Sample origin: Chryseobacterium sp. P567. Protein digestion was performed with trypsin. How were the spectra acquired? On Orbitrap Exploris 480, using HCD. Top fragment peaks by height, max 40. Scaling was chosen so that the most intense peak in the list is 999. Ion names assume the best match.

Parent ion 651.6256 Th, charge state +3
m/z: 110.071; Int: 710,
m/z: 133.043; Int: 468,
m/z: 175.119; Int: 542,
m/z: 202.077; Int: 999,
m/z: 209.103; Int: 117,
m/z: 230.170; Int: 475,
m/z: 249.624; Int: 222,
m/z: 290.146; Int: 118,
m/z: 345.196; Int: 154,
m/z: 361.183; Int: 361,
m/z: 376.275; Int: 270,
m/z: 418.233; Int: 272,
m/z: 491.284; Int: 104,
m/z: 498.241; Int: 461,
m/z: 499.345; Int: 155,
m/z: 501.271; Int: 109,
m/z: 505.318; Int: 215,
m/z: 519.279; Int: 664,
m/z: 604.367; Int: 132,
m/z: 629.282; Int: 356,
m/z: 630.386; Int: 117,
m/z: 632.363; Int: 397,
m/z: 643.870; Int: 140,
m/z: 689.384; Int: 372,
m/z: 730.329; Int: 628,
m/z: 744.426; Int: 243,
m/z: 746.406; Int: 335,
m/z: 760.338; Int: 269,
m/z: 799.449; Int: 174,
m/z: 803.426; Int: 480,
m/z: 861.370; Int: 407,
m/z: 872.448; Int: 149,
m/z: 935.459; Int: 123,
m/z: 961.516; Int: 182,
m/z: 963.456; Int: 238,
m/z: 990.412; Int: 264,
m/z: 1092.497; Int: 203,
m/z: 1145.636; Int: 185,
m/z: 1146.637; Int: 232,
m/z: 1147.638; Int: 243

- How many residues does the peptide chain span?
  It has 16 residues.

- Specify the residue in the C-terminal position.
  Arginine, symbol R.

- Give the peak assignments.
  110.071 -> immonium H, 133.043 -> immonium C(cam), 175.119 -> y1, 209.103 -> internal HA, 230.170 -> tag ion, 249.624 -> y4 2+, 290.146 -> y2, 361.183 -> y3, 418.233 -> b2, 491.284 -> a3, 498.241 -> y4, 501.271 -> b3-H2O, 519.279 -> b3, 604.367 -> a4, 629.282 -> y5, 632.363 -> b4, 689.384 -> b5, 730.329 -> y6, 746.406 -> b6, 803.426 -> b7, 861.370 -> y7, 935.459 -> a8, 963.456 -> b8, 990.412 -> y8, 1092.497 -> b9

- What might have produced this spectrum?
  {"(tmt)-GMTLGGGC(cam)EMTMHADR": "high"}